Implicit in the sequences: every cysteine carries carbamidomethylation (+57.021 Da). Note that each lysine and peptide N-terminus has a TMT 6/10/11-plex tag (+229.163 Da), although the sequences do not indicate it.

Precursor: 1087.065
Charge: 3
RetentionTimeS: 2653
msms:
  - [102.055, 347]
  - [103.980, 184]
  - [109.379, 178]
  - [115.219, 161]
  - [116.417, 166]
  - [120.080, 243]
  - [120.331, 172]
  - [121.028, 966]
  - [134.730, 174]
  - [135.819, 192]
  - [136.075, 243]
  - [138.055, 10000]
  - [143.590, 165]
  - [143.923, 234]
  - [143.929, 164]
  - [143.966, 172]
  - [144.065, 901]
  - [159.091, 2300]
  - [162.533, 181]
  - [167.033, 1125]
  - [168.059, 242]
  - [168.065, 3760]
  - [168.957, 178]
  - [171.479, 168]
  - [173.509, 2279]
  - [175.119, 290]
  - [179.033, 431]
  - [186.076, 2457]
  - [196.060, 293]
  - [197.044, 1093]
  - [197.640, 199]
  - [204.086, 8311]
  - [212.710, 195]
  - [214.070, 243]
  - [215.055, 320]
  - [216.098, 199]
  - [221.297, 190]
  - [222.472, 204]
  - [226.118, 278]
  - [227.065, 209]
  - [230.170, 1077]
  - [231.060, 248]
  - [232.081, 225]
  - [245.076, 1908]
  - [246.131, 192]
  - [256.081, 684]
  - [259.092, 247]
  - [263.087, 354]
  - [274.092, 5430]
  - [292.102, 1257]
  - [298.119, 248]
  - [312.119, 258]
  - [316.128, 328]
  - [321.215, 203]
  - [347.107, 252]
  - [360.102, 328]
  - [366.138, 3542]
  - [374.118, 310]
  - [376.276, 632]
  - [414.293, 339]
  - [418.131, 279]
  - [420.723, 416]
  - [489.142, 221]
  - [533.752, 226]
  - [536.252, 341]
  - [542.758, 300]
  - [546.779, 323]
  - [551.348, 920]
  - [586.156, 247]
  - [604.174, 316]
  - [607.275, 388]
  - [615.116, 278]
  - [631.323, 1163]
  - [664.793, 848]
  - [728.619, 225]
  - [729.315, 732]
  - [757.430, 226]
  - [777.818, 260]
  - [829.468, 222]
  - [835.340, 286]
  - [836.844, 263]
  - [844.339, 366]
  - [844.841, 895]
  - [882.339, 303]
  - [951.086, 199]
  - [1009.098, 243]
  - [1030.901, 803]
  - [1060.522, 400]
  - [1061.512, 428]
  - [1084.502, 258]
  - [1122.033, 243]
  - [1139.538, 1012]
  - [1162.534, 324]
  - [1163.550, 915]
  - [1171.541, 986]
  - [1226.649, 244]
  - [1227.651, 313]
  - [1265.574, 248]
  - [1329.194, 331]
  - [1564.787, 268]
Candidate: AIHSSDEDEDEDDEEDFEDDDEWED
Match probability: 0.90
Intensity explained: 16%
Bonds covered: 10 of 24
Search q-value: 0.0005
Source protein: Actin nucleation-promoting factor WASL (WASL, O00401)
Organism: Homo sapiens
Neutral mass: 3258.173 Da
Marked peaks:
- y2+, 263.087
- b2+, 414.293
- b3+, 551.348
- b6++, 420.723
- b8+, 1084.502
- b8++, 542.758
- b9++, 607.275
- b10++, 664.793
- b11++, 729.315
- b13++, 844.339
- b16++, 1030.901
- y2-H2O+, 245.076
- b8-H2O++, 533.752
- b12-H2O++, 777.818
- b13-H2O++, 835.340
- imm(E), 102.055
- imm(F), 120.080
- imm(W), 159.091
- tag ion, 230.170

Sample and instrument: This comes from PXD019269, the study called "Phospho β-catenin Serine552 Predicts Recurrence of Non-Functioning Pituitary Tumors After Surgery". The sample is from Homo sapiens. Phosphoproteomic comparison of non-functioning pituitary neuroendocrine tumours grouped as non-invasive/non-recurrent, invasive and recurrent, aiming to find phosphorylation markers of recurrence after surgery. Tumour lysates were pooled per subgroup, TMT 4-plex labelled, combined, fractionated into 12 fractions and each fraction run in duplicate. SDS lysis of frozen tumour tissue, pooling per subgroup, trypsin digestion, TMT 4-plex labelling, basic pH RP fractionation into 12 fractions, TiO2 phosphopeptide enrichment; nanoLC-MS/MS on Orbitrap Fusion/Velos, HCD, data-dependent. Sample details: material: pituitary tumour tissue; clinical group: non-functioning pituitary tumour; extract: TiO2 phosphopeptide enrichment; tmt channels: non-invasive/non-recurrent (126), invasive (127, 129), recurrent (130); fraction: bRPLC fraction 12. Digestion protease: trypsin. Spectra were acquired by HCD fragmentation.